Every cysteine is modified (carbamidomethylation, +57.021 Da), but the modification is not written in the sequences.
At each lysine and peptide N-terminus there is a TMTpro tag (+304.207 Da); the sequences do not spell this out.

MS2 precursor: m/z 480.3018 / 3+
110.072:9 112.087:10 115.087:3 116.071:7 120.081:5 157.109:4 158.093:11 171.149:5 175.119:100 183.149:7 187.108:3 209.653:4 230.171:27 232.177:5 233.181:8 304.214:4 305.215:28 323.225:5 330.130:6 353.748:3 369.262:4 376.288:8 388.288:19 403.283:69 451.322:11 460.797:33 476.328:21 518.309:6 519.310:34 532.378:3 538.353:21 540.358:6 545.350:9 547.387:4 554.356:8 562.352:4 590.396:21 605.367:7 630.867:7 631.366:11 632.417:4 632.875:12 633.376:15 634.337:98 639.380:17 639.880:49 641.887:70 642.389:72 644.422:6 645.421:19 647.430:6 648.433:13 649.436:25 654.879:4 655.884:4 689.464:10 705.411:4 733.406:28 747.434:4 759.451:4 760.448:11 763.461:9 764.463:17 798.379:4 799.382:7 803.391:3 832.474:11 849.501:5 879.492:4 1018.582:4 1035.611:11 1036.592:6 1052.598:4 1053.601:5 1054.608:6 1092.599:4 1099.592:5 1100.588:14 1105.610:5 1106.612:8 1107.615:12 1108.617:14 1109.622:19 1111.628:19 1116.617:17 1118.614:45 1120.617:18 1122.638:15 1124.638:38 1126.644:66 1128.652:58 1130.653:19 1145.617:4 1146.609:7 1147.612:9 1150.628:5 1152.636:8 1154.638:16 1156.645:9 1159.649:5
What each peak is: [(175.119, "y1"), (634.337, "b3"), (403.283, "y4^2"), (519.310, "b2"), (460.797, "y5^2"), (733.406, "b4"), (305.215, "tag ion"), (590.396, "y2-NH3"), (832.474, "b5"), (1035.611, "y6"), (158.093, "y1-NH3"), (112.087, "immonium R-NH3"), (689.464, "y3-NH3"), (376.288, "a1"), (330.130, "internal DDV"), (518.309, "y6^2"), (157.109, "y1-H2O"), (705.411, "a4"), (304.214, "y2^2"), (1018.582, "y6-NH3"), (353.748, "y3^2")]
Call: VDDVVKR (99%)
Modifications: only the fixed ones | Chemical formula: C51[13C]14H113N13[15N]4O18 | Share of listed intensity explained: 32% | Protein match: Small ribosomal subunit protein uS15m (MRPS15, P82914) | Observed mass: 1437.884 Da | Order not fixed by the main ion series: none

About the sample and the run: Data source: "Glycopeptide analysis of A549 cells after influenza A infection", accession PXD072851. Sample details: organism: Homo sapiens; influenza A virus; strain: A549; material: cells; fraction: F13. Peptides were produced with trypsin as the protease. Fragmentation was done with HCD.